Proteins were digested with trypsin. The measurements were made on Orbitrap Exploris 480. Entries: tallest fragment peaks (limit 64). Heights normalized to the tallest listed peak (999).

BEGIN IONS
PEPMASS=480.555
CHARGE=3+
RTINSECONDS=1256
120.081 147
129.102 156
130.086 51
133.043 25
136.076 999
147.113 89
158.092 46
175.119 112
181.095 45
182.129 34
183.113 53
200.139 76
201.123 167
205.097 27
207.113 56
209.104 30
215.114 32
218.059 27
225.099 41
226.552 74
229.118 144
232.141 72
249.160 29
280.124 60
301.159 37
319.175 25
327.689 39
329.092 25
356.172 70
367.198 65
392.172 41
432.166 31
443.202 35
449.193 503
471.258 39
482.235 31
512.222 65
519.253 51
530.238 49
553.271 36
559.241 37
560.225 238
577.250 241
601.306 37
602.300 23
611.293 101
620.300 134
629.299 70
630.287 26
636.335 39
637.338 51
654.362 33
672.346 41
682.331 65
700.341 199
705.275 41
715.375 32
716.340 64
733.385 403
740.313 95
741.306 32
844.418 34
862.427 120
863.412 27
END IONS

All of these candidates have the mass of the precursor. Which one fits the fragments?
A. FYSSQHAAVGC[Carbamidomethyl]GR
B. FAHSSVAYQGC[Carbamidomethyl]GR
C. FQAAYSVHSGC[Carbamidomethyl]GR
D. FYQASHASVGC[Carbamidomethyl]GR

B

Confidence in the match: 99%
Fragment matches:
175.12,y1
232.14,y2
392.17,y3
449.19,y4
225.10,y4²⁺
577.25,y5
740.31,y6
356.17,b3
443.20,b4
530.24,b5
629.30,b6
700.34,b7
863.41,b8
158.09,y1-NH3
215.11,y2-NH3
432.17,y4-NH3
560.23,y5-NH3
512.22,b5-H2O
611.29,b6-H2O
682.33,b7-H2O
601.31,a6
672.35,a7
209.10,int AH
218.06,int GC[Carbamidomethyl]
120.08,F immonium
133.04,C(cam) immonium
136.08,Y immonium